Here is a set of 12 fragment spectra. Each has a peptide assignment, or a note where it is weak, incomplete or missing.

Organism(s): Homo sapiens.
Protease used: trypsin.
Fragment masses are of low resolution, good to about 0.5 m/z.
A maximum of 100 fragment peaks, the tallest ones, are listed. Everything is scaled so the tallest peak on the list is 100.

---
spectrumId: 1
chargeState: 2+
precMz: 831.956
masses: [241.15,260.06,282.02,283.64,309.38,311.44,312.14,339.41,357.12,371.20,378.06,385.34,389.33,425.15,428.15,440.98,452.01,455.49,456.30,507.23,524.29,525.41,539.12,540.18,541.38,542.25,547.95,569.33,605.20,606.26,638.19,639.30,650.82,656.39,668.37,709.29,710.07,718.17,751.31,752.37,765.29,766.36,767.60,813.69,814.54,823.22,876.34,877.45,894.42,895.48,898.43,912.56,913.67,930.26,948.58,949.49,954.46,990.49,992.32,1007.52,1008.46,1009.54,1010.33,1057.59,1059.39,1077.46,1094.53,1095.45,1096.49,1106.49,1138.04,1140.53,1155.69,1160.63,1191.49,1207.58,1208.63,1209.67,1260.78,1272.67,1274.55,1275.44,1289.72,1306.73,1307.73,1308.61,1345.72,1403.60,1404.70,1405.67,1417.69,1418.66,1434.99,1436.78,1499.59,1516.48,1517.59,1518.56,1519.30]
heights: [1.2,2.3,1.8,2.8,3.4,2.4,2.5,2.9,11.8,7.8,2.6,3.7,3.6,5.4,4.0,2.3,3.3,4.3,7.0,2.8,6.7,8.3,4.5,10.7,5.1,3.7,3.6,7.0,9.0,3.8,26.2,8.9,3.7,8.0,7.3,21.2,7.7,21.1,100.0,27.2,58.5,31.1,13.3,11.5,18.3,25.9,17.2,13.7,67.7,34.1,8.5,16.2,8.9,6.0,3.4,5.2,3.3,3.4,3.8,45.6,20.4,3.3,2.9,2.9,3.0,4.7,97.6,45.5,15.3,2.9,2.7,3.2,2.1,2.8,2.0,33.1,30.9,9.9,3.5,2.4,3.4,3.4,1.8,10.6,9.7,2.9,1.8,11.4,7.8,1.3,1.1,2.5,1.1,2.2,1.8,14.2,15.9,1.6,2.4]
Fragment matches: {"y2": 260.06, "y4": 540.18, "y5": 668.37, "y6": 765.29, "y7": 894.42, "y8": 1007.52, "y9": 1094.53, "y10": 1207.58, "y11": 1306.73, "y12 2+": 718.17, "b3": 357.12, "b4": 456.30, "b5": 569.33, "b6": 656.39, "b8": 898.43, "b12": 1403.60, "y7-H2O": 876.34, "y8-NH3": 990.49, "y9-NH3": 1077.46, "y12-NH3": 1417.69, "b6-H2O": 638.19, "b7-H2O": 751.31, "b10-NH3": 1106.49, "a4": 428.15, "precursor-H2O 2+": 823.22, "y6 isotope": 766.36, "y7 isotope": 895.48, "y8 isotope": 1008.46, "y9 isotope": 1095.45, "y10 isotope": 1208.63, "y11 isotope": 1307.73, "b12 isotope": 1404.70}
Rank 1: VEQVLSLEPQHE[+14.0157]LK
Certainty: 55%
Next best: VEQVLSLE[+14.0157]PQHELK 30%; anything else 15%
The peaks do not settle the modification site.

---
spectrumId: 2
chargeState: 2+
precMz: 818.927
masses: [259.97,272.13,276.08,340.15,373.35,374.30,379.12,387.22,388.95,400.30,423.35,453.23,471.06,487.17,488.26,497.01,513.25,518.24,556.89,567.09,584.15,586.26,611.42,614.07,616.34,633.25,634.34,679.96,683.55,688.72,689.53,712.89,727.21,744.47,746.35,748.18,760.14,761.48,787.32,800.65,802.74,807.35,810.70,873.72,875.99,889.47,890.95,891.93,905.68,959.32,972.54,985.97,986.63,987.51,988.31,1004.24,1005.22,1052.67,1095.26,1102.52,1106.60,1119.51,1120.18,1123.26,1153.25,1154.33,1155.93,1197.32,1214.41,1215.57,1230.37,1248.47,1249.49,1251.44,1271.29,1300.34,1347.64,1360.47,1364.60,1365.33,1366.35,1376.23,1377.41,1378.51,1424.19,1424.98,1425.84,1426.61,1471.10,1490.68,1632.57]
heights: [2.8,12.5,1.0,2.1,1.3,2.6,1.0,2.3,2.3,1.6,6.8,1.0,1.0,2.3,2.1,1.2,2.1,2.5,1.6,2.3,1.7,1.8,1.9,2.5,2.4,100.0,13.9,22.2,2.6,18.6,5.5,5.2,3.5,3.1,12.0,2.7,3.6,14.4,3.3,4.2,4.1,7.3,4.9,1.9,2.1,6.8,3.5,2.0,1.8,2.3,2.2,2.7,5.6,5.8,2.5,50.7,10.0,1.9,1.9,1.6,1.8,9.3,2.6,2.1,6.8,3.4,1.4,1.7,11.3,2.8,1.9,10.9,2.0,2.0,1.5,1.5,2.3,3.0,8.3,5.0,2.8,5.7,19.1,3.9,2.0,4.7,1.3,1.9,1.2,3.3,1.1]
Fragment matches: {"y2": 259.97, "y5": 633.25, "y6": 746.35, "y9": 1119.51, "y10": 1248.47, "y11 2+": 688.72, "b3": 388.95, "b8": 1004.24, "b10": 1214.41, "b11": 1377.41, "b12": 1490.68, "y8-H2O": 972.54, "y11-H2O 2+": 679.96, "b11-NH3": 1360.47, "y5 isotope": 634.34, "b8 isotope": 1005.22, "b10 isotope": 1215.57, "y10 isotope": 1249.49, "b11 isotope": 1378.51}
Rank 1: LFQED[+14.0157]DEIPLYLK
Certainty: 70%
Next best: LFQEDDE[+14.0157]IPLYLK 20%
The peaks do not settle the modification site.

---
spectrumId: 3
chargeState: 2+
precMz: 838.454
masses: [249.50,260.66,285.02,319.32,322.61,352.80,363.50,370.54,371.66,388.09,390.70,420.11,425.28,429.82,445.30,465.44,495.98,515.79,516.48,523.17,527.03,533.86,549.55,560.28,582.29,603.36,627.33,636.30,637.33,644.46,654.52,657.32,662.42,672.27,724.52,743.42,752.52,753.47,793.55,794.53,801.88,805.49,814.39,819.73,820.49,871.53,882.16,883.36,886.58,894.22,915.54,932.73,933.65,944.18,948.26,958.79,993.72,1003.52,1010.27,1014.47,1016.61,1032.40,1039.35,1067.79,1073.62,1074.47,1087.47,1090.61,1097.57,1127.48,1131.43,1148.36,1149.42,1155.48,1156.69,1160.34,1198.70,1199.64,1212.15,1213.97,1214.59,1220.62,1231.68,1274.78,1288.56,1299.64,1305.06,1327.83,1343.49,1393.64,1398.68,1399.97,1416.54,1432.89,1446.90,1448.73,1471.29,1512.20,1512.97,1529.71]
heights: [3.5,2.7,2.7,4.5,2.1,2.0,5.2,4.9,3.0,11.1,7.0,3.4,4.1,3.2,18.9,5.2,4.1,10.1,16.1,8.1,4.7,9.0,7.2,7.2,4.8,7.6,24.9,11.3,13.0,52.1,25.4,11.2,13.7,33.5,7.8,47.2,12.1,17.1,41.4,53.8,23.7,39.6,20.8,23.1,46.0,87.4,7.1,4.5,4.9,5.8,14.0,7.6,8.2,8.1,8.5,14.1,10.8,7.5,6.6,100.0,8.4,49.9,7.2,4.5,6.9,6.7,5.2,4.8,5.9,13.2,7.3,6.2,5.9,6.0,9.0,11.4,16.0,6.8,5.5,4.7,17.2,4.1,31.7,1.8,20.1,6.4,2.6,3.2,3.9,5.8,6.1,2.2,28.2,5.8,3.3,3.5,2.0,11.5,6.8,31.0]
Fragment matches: {"y3": 388.09, "y4": 445.30, "y5": 516.48, "y6": 644.46, "y7": 743.42, "y8": 814.39, "y9": 871.53, "y10": 1014.47, "y11": 1127.48, "y12": 1214.59, "y13 2+": 672.27, "y14 2+": 753.47, "b6": 662.42, "b7": 805.49, "b9": 933.65, "b10": 1032.40, "b11": 1160.34, "b12": 1231.68, "b13": 1288.56, "b14": 1416.54, "b15": 1529.71, "y6-NH3": 627.33, "b9-H2O": 915.54, "b14-H2O": 1398.68}
Rank 1: GIYQSLE[+14.0157]GAVQAGQLK
Certainty: 90%

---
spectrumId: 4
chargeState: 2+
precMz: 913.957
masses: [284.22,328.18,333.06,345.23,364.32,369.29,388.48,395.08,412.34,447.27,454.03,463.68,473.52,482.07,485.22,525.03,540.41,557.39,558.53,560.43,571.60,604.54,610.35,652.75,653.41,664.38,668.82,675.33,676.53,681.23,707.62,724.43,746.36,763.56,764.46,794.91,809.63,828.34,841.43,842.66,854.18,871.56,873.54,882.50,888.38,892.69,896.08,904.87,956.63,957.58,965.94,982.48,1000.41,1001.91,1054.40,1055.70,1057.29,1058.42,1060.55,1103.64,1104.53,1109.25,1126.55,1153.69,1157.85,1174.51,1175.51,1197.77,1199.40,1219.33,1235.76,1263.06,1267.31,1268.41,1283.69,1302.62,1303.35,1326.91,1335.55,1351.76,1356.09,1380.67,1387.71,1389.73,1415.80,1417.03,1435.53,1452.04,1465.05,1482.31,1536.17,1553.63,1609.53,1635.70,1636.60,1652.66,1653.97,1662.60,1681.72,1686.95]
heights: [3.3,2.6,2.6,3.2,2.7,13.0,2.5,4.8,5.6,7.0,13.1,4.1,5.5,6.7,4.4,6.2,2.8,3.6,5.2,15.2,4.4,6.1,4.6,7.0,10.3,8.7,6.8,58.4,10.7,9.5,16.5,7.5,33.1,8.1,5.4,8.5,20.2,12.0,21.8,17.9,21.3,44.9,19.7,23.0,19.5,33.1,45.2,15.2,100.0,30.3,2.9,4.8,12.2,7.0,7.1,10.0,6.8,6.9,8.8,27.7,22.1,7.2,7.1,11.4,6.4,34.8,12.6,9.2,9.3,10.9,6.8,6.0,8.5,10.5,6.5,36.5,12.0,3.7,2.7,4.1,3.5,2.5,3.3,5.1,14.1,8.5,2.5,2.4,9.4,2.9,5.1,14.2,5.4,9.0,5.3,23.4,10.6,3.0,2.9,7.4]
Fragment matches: {"y3": 345.23, "y5": 560.43, "y6": 675.33, "y7": 746.36, "y9": 956.63, "y10": 1103.64, "y11": 1174.51, "y12": 1302.62, "y13": 1415.80, "b2": 284.22, "b3": 412.34, "b5": 653.41, "b6": 724.43, "b7": 871.56, "b14": 1553.63, "b15": 1652.66, "y3-NH3": 328.18, "y8-H2O": 841.43, "y14-H2O 2+": 763.56, "b3-NH3": 395.08, "b7-NH3": 854.18, "b15-NH3": 1635.70, "precursor-H2O 2+": 904.87, "y9 isotope": 957.58, "y10 isotope": 1104.53, "y11 isotope": 1175.51, "b15-NH3 isotope": 1636.60}
Rank 1: [+26.0157]-QEQIQAM[+15.9949]PLADSQAVR
Certainty: 90%

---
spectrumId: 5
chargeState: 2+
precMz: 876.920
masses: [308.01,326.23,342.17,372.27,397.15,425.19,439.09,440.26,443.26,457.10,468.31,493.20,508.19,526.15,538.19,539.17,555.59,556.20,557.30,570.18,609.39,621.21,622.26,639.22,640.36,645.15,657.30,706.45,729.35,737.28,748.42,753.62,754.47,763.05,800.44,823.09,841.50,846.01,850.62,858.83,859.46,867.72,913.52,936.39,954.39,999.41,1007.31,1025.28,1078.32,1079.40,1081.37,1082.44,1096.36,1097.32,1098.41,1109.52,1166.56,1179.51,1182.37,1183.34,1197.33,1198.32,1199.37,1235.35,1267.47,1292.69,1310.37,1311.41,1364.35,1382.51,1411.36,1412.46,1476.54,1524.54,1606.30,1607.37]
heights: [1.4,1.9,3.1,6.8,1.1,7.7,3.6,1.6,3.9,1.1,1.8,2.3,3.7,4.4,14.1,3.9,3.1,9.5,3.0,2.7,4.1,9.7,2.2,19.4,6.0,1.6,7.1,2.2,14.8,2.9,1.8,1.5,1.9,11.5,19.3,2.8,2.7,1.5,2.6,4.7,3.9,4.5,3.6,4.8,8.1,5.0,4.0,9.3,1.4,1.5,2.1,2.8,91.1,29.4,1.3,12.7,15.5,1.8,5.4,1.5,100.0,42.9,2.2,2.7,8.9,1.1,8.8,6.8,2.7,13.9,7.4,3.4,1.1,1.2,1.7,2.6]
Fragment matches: {"y8": 1096.36, "y9": 1197.33, "y10": 1310.37, "y11": 1411.36, "y12 2+": 763.05, "b3": 342.17, "b4": 443.26, "b5": 556.20, "b6": 657.30, "y8-H2O": 1078.32, "b4-H2O": 425.19, "b5-H2O": 538.19, "b6-H2O": 639.22, "precursor-H2O 2+": 867.72, "b5 isotope": 557.30, "b6-H2O isotope": 640.36, "y8 isotope": 1097.32, "y9 isotope": 1198.32, "y10 isotope": 1311.41, "y11 isotope": 1412.46}
Rank 1: VELTITPDFQW[+31.9898]DEK
Certainty: 80%
Next best: anything else 20%

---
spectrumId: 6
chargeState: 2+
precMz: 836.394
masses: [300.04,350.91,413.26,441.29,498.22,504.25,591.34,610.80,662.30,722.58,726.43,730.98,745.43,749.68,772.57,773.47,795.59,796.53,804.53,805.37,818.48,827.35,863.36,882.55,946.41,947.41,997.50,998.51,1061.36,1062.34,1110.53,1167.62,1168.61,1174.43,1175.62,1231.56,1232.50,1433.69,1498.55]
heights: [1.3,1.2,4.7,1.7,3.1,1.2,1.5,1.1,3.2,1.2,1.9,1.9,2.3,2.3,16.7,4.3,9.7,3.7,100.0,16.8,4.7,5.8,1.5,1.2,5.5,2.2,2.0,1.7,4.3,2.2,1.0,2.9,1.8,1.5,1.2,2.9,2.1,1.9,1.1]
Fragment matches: {"y4": 504.25, "y5": 591.34, "y6": 662.30, "y8": 946.41, "y9": 1061.36, "y11": 1231.56, "b5": 498.22, "b8": 863.36, "a4": 413.26, "precursor-H2O 2+": 827.35, "y8 isotope": 947.41, "y9 isotope": 1062.34, "y11 isotope": 1232.50}
Rank 1: [+42.0106]-MGPLGLDHM[+15.9949]ASSIER
Certainty: 35%
Next best: anything else 65%

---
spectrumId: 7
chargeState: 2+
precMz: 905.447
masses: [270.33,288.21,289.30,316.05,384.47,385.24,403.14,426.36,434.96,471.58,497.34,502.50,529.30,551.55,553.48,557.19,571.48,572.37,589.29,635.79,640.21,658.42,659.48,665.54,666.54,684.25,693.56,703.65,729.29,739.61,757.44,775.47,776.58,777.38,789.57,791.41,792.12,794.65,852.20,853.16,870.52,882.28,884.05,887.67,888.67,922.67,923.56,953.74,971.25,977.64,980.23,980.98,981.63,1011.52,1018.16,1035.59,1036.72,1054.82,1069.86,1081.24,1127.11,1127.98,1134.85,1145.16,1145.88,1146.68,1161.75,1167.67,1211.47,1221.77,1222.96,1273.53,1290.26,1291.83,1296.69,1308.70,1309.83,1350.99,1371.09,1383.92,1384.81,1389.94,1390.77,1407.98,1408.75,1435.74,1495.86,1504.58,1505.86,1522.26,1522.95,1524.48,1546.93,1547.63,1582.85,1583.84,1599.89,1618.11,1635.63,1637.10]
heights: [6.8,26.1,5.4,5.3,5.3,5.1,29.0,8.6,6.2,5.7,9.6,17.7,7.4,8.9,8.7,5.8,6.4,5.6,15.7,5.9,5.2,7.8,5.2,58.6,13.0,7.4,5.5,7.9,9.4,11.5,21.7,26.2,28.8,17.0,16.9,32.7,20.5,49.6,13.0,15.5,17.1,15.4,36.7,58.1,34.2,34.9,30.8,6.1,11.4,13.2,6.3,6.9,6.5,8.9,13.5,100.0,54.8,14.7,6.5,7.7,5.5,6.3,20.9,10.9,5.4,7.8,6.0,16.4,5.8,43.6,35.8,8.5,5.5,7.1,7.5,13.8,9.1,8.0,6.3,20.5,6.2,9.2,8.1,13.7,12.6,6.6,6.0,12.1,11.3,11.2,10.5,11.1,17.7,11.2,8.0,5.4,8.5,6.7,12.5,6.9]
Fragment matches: {"y3": 403.14, "y4": 502.50, "y5": 665.54, "y6": 794.65, "y7": 922.67, "y8": 1035.59, "y9": 1134.85, "y10": 1221.77, "y11": 1350.99, "y14 2+": 791.41, "b6": 589.29, "b8": 775.47, "b11": 1145.88, "b12": 1308.70, "b13": 1407.98, "b14": 1522.95, "y2-H2O": 270.33, "y6-H2O": 776.58, "b6-H2O": 571.48, "b7-H2O": 658.42, "b8-H2O": 757.44, "b9-H2O": 870.52, "b12-NH3": 1291.83, "b13-H2O": 1389.94, "b14-NH3": 1505.86, "b15-H2O": 1618.11, "y2 or a3": 288.21, "y5 isotope": 666.54, "y8 isotope": 1036.72, "y10 isotope": 1222.96, "b12 isotope": 1309.83}
Rank 1: VQ[+0.9840]SGSESVIQEYVDLR
Certainty: 95%

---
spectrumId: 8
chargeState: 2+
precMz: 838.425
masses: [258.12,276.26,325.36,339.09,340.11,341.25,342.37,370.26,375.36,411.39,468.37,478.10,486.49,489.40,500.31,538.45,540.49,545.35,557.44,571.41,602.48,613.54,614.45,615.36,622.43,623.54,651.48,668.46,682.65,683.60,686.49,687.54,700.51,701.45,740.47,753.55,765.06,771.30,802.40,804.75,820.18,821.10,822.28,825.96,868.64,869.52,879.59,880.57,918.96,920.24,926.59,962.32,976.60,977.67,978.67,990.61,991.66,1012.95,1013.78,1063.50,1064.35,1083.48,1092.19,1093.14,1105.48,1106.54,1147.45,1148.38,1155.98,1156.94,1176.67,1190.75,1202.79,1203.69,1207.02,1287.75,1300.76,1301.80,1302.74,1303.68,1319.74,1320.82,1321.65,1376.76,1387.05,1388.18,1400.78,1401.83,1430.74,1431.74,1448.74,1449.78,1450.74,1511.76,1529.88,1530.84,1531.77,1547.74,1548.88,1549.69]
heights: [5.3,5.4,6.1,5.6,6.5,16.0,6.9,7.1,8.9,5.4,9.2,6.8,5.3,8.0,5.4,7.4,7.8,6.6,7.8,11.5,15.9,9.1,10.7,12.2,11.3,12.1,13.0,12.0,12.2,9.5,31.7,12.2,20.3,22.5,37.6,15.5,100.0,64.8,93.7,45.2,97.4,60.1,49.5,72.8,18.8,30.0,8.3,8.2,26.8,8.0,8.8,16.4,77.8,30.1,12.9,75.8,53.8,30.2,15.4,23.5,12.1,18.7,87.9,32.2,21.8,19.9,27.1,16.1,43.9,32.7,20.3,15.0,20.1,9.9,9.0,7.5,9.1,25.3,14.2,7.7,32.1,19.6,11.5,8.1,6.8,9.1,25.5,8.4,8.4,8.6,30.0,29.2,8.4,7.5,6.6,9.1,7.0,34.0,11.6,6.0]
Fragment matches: {"y2": 276.26, "y3": 375.36, "y7": 879.59, "y8": 976.60, "y9": 1105.48, "y10": 1176.67, "y11": 1319.74, "y12": 1448.74, "y13": 1547.74, "b4": 500.31, "b5": 571.41, "b6": 700.51, "b8": 926.59, "b10": 1202.79, "b11": 1301.80, "b12": 1400.78, "y2-H2O": 258.12, "y12-H2O": 1430.74, "y12-NH3": 1431.74, "y13-NH3": 1530.84, "b3-H2O": 339.09, "b3-NH3": 340.11, "b13-H2O": 1511.76, "b11 2+ or y11-H2O 2+": 651.48, "y8 isotope": 977.67, "b10 isotope": 1203.69, "b11 isotope": 1302.74, "y11 isotope": 1320.82, "b12 isotope": 1401.83, "y12 isotope": 1449.78, "y13-NH3 isotope": 1531.77, "y13 isotope": 1548.88}
Rank 1: KVEE[+14.0157]AEPEEFVVEK
Certainty: 75%
Next best: KVEEAE[+14.0157]PEEFVVEK 10%; anything else 15%
The peaks do not settle the modification site.

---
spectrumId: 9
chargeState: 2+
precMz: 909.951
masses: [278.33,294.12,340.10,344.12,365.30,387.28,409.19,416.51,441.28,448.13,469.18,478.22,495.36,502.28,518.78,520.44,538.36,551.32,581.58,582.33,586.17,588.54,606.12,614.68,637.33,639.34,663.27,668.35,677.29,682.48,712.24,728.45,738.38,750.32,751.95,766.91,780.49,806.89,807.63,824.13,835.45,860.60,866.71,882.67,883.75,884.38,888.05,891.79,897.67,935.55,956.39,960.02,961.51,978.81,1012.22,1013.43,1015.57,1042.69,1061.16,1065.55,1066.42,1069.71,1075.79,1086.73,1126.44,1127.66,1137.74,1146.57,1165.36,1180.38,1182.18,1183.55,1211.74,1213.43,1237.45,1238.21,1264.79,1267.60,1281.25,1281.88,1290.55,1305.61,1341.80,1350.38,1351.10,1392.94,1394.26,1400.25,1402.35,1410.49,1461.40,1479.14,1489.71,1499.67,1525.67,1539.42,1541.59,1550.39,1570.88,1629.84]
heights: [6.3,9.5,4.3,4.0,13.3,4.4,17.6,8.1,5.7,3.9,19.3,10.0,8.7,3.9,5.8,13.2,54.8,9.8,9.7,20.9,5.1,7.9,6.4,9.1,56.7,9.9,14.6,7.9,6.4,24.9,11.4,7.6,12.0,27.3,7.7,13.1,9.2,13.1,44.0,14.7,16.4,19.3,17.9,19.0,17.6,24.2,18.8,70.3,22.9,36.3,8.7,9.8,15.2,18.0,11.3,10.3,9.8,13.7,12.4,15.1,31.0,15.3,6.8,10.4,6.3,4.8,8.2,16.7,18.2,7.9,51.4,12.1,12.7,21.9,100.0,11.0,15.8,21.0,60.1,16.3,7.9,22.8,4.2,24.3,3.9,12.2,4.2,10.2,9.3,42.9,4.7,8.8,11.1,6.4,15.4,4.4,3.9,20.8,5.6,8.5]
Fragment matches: {"y2": 294.12, "y3": 409.19, "y4": 538.36, "y5": 637.33, "y6": 750.32, "y7": 807.63, "y8": 935.55, "y9": 1066.42, "y10": 1180.38, "y11": 1237.45, "y12": 1350.38, "b3": 340.10, "b4": 469.18, "b5": 582.33, "b6": 639.34, "b8": 884.38, "b9": 1012.22, "b13": 1410.49, "b14": 1525.67, "a4": 441.28}
Rank 1: [+26.0157]-LEAELGNMQGLVEDFK
Certainty: 90%

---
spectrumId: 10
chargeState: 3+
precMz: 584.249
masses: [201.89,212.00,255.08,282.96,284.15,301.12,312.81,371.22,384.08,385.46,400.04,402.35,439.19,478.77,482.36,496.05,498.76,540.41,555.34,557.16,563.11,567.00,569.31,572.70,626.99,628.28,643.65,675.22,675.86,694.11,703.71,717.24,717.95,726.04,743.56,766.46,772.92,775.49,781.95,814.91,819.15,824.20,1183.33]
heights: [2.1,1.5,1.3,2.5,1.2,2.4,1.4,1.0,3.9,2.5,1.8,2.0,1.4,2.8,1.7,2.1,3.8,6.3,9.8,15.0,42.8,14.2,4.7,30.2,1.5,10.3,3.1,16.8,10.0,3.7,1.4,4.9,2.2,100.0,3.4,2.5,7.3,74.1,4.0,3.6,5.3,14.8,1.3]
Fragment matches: {"y7 2+": 496.05, "y10 2+": 675.22, "y11 2+": 726.04, "y12 2+": 775.49, "y13 2+": 819.15, "b3": 301.12, "y12-H2O 2+": 766.46, "b4-H2O": 384.08}
Rank 1: NSVTPDM[+15.9949]M[+31.9898]EEMYKK
Certainty: 40%
Next best: NSVTPDM[+15.9949]MEEM[+31.9898]YKK 30%; NSVTPDMM[+31.9898]EEM[+15.9949]YKK 15%; anything else 15%
The peaks do not settle the modification site.

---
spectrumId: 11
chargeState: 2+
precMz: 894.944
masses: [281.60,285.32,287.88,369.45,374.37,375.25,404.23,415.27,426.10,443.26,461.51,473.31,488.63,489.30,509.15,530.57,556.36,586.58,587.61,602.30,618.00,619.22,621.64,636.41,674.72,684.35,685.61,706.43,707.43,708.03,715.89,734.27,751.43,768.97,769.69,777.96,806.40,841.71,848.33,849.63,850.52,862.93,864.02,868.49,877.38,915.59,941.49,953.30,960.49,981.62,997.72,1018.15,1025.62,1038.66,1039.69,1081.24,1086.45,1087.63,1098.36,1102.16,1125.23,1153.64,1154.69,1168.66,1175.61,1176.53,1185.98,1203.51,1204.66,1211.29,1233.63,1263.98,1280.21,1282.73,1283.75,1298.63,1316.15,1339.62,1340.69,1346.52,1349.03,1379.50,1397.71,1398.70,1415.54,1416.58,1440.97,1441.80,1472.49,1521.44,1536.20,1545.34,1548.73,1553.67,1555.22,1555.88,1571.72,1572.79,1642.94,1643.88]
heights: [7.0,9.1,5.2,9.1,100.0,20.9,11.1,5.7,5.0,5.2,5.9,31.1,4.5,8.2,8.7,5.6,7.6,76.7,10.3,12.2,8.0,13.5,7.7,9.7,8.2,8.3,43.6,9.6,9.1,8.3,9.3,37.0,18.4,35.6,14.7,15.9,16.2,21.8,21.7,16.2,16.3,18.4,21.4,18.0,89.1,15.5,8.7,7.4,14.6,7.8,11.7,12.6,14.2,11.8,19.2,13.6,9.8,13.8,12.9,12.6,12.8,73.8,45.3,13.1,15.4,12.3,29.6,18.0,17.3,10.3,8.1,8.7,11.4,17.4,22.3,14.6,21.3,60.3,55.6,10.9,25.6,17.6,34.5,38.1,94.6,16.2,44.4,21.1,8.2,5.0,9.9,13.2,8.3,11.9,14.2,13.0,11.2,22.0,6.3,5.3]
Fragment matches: {"y4": 374.37, "y5": 473.31, "y6": 586.58, "y7": 685.61, "y9": 1038.66, "y10": 1153.64, "y11": 1282.73, "y12": 1339.62, "y13": 1440.97, "y14 2+": 777.96, "b6": 636.41, "b7": 751.43, "b8": 941.49, "b10": 1203.51, "b12": 1415.54, "b13": 1472.49, "b14": 1571.72, "b15": 1642.94, "b5-H2O": 489.30, "b6-NH3": 619.22, "b7-NH3": 734.27, "b9-H2O": 1086.45, "b11-H2O": 1298.63, "b12-H2O": 1397.71, "b12-NH3": 1398.70, "b14-H2O": 1553.67, "y4 isotope": 375.25, "y6 isotope": 587.61, "y10 isotope": 1154.69, "y12 isotope": 1340.69, "b12 isotope": 1416.58, "y13 isotope": 1441.80, "b15 isotope": 1643.88}
Rank 1: FSNTGEDW[+3.9949]YVLVGVAK
Certainty: 90%

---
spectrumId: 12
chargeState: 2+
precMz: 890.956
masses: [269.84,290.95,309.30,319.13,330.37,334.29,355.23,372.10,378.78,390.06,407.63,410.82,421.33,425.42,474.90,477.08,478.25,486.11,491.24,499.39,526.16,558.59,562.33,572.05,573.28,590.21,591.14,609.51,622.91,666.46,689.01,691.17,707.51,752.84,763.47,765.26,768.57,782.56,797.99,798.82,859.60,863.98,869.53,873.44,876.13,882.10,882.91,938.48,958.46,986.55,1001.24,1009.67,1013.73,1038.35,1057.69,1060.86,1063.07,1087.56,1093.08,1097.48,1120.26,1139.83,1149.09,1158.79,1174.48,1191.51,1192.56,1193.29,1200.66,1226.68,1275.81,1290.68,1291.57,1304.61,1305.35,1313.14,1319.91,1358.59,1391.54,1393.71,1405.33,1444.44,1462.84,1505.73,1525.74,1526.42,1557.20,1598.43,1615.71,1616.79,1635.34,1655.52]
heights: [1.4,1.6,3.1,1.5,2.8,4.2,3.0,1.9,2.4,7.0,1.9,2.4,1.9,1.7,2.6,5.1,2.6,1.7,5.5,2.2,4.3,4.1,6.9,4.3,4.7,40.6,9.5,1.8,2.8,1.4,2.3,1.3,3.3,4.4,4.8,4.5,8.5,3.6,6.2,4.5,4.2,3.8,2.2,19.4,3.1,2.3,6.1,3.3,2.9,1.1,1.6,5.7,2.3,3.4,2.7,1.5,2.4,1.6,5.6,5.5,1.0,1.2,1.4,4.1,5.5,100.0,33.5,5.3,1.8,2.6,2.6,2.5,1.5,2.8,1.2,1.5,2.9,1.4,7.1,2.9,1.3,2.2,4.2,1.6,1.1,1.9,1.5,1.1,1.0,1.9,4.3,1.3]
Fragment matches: {"y4": 390.06, "y5": 491.24, "y11": 1191.51, "y12": 1304.61, "y14 2+": 797.99, "b4": 477.08, "b5": 590.21, "b11": 1290.68, "b12": 1391.54, "y11-NH3": 1174.48, "b5-H2O": 572.05, "b5 isotope": 591.14, "y11 isotope": 1192.56, "b11 isotope": 1291.57}
Rank 1: DAM[+15.9949]E[+14.0157]LPDYVLLTATAK
Certainty: 40%
Next best: anything else 60%